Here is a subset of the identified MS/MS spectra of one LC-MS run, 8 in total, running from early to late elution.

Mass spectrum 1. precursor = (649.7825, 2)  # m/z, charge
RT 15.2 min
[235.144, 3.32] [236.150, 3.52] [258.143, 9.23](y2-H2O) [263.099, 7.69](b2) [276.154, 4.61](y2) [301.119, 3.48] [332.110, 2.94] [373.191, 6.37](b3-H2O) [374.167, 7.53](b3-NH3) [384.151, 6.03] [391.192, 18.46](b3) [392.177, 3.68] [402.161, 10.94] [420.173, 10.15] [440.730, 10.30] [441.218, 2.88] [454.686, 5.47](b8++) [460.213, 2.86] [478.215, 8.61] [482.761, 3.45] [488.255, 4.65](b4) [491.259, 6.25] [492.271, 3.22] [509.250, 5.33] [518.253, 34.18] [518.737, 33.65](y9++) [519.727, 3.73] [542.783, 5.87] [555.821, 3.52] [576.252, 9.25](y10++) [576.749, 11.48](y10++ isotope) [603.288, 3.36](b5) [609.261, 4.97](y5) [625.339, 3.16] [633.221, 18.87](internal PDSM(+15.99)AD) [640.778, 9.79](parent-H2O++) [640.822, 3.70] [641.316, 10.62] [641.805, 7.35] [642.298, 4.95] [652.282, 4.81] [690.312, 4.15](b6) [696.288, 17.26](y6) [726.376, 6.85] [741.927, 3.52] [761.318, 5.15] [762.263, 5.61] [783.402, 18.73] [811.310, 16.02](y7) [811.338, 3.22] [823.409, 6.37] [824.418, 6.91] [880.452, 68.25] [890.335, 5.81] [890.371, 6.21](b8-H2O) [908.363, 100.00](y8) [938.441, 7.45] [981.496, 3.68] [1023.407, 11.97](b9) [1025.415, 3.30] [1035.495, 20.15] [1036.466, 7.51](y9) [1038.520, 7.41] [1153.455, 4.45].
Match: FDKPDSM(+15.99)ADEK
Estimated confidence: 0.99
Bond coverage: 8 of 10

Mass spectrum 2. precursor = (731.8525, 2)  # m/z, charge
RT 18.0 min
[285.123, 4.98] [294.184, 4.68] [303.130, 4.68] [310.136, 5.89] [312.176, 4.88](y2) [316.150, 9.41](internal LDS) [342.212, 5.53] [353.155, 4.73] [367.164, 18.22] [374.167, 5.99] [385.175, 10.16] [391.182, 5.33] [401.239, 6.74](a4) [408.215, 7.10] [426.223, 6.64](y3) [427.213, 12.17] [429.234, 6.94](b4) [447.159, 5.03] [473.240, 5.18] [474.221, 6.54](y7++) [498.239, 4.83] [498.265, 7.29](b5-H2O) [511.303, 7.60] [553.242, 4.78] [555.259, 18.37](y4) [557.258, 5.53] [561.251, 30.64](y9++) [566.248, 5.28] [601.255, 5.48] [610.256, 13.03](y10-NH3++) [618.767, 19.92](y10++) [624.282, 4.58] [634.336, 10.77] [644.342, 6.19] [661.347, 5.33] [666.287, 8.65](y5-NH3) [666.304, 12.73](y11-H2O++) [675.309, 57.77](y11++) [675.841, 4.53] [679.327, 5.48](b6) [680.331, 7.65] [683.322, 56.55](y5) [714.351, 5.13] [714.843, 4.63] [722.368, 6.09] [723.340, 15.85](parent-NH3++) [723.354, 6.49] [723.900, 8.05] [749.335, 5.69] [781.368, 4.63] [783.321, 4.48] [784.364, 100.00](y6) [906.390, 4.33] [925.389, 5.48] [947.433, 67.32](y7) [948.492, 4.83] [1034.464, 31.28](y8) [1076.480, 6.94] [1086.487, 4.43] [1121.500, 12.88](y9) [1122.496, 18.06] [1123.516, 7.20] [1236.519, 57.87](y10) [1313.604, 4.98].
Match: ILDSSYTQENHR
Estimated confidence: 0.99
Bond coverage: 10 of 11

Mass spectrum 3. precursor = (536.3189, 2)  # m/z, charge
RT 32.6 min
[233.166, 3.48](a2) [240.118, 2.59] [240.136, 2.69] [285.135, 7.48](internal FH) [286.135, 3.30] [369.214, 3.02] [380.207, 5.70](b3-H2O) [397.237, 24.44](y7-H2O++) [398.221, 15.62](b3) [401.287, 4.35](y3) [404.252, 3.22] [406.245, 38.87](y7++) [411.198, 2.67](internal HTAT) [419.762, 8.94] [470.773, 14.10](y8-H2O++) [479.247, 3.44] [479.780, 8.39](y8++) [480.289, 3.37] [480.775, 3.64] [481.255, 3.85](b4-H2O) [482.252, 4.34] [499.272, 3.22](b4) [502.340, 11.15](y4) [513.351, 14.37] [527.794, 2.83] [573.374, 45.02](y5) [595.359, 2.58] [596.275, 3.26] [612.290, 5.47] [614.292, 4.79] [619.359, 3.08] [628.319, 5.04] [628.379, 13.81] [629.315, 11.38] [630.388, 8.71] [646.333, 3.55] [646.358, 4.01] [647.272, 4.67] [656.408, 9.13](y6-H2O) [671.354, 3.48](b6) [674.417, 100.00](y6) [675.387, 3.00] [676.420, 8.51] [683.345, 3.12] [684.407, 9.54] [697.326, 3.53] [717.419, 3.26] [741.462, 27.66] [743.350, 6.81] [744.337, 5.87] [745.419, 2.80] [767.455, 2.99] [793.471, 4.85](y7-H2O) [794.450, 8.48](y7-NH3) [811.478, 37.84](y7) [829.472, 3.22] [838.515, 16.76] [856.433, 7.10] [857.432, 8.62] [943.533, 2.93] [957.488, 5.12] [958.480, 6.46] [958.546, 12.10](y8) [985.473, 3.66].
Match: IFHTATLLR
Estimated confidence: 0.99
Bond coverage: 6 of 8

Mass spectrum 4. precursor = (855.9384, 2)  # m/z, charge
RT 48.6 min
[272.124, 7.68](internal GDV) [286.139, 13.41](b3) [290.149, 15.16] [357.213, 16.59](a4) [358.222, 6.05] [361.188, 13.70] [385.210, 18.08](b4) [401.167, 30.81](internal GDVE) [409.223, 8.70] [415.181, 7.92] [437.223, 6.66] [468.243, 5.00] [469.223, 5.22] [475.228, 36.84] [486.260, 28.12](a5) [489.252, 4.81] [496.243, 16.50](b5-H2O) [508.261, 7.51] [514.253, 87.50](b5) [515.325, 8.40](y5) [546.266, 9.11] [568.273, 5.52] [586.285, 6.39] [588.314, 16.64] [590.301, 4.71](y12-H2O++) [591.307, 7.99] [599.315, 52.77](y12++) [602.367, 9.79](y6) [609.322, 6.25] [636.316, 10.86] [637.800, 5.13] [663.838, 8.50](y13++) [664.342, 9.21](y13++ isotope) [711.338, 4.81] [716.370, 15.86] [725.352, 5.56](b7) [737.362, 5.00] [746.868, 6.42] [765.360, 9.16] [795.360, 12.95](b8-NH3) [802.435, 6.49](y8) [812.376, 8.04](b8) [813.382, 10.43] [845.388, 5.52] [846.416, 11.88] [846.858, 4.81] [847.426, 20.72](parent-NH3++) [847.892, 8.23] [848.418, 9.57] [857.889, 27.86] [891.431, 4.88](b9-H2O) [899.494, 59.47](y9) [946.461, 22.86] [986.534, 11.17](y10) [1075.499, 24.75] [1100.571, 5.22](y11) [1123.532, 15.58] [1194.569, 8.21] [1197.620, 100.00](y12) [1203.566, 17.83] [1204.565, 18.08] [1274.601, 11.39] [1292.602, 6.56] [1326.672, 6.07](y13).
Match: IGDVEPNSPAESGGLLR
Estimated confidence: 0.99
Bond coverage: 9 of 16
Likely interfering peptide: FAAFAQETEQIGNER (2+), giving b3 290.149, y4 475.228, y5 588.314, b6 636.316, y6 716.370, b7 765.360, y8 946.461, y9 1075.499, y10 1203.566, y11 1274.601

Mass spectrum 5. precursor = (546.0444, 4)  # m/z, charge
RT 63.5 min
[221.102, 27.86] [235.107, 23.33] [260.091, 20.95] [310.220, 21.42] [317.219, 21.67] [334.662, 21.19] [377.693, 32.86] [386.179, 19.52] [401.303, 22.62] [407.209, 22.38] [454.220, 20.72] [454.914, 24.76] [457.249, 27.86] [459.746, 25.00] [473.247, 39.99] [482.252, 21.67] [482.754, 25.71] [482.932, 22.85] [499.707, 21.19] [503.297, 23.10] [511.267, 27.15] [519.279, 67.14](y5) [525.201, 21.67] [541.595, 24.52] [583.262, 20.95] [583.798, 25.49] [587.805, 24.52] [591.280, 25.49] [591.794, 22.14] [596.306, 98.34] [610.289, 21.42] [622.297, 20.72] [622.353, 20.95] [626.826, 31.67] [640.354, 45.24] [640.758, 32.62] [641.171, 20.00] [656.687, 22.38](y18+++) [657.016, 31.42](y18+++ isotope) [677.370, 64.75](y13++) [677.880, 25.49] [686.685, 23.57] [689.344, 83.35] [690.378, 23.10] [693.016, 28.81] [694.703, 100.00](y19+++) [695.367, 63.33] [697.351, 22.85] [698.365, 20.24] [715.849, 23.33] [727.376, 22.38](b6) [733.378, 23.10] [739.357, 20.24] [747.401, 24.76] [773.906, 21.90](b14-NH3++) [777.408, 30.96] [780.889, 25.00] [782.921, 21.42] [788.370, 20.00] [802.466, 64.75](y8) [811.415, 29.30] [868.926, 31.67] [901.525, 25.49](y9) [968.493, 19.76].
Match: VNDRLETSVEHVLAVGDISK
Estimated confidence: 0.90
Bond coverage: 7 of 19

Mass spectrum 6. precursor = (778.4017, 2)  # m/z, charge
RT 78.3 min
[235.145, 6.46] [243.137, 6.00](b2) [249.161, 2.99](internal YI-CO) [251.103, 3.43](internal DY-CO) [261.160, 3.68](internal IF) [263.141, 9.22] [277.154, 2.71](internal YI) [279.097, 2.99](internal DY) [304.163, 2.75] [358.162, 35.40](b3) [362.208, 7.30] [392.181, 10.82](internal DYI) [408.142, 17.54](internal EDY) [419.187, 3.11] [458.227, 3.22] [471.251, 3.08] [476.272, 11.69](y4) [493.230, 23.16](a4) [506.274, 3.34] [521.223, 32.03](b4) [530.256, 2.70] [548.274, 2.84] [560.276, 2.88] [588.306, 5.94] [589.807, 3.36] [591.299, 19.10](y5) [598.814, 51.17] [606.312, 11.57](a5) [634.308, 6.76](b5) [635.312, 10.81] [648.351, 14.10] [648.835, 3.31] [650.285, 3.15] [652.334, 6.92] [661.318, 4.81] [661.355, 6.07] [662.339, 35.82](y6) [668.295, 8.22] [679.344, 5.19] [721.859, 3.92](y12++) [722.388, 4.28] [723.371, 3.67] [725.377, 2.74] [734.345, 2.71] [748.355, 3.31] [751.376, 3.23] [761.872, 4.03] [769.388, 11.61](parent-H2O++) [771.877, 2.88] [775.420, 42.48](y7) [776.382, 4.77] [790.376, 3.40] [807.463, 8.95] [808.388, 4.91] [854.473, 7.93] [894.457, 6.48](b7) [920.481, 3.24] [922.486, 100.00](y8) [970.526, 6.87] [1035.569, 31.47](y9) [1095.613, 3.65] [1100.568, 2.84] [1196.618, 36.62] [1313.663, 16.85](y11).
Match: IEDYIFLADTIDK
Estimated confidence: 0.99
Bond coverage: 9 of 12

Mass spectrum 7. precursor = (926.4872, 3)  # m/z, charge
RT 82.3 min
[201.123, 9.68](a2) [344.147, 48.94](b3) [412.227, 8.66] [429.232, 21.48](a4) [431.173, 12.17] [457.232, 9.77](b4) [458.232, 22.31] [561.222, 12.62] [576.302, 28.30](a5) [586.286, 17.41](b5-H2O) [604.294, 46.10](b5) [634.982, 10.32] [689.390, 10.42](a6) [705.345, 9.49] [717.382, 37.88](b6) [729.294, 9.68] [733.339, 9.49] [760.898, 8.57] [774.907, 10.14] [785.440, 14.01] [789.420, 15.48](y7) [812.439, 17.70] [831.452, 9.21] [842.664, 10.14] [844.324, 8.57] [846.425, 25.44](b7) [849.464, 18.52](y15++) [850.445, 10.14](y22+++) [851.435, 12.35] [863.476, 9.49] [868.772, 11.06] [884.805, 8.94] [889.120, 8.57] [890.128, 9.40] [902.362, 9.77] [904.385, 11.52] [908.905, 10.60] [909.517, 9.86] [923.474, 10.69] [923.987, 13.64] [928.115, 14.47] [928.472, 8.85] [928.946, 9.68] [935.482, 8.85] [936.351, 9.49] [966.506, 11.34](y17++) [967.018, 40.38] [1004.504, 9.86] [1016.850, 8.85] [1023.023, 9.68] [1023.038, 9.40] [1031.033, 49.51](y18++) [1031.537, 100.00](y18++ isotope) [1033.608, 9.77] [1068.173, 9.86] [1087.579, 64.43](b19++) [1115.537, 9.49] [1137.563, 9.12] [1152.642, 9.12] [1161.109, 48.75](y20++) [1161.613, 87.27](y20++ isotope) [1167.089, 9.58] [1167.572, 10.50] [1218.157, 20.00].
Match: LDDLFLESFEINDVKPLKGDNLSR
Estimated confidence: 0.90
Bond coverage: 9 of 23

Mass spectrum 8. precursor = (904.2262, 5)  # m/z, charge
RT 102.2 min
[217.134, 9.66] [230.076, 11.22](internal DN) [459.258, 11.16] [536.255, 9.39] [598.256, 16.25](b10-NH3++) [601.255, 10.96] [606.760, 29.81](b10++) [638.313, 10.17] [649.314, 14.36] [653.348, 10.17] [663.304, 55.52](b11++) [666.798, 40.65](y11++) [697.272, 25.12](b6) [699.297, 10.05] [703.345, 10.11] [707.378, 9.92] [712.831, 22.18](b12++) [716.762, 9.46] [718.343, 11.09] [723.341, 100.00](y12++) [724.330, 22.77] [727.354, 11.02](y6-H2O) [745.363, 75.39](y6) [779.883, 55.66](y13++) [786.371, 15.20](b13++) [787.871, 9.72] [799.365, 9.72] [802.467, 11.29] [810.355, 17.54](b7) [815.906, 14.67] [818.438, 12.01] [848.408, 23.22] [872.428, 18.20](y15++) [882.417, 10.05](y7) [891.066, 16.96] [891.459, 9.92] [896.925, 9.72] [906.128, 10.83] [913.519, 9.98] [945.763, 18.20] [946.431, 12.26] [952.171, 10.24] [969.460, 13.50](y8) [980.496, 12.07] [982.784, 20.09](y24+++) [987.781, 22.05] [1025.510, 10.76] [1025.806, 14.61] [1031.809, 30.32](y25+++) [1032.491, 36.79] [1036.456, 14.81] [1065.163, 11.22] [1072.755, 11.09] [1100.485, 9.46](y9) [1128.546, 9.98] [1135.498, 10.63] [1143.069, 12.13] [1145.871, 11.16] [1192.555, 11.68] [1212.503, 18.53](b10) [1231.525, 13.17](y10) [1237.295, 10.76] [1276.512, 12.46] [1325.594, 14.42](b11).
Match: AC(+57.02)EQAHLWSELVFLYDKYEEFDNAILTMMSHPSEAWR
Estimated confidence: 0.90
Bond coverage: 15 of 36

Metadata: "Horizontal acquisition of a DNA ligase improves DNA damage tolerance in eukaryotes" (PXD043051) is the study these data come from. The material is from Adineta vaga. Sample details: material: whole animal soluble protein extract. For digestion, trypsin was used. Source instrument: timsTOF Pro.